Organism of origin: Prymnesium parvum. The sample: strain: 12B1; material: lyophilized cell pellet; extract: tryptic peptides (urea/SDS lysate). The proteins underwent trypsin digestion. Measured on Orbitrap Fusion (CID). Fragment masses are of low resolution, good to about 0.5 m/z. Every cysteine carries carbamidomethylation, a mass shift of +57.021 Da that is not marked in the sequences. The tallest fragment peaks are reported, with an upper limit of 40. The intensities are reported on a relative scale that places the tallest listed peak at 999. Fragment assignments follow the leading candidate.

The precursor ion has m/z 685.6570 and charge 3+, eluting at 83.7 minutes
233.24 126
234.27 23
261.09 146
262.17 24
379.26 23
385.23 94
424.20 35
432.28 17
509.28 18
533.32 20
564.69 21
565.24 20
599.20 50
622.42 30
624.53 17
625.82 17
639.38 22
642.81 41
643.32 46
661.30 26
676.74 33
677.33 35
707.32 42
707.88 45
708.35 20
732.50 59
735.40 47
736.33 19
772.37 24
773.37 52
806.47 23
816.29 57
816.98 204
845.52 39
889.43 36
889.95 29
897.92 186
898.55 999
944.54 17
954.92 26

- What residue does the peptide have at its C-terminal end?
  Lysine (K).

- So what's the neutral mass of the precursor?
  A neutral mass of 2053.949 Da follows from (m/z − 1.00728) × 3.

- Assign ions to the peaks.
  432.28 is y4, 533.32 is y5, 735.40 is y7, 806.47 is y8, 564.69 is y11++, 642.81 is y13++, 707.32 is y14++, 816.29 is y16++, 897.92 is y17++, 261.09 is b2, 424.20 is b3, 233.24 is a2, 736.33 is y7 M+1

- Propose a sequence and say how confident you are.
  FLYSMEGVNHAAAMTGEVK, high

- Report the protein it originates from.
  Ribulose bisphosphate carboxylase large chain (rbcL, Q9GFX2), residues 193 to 211.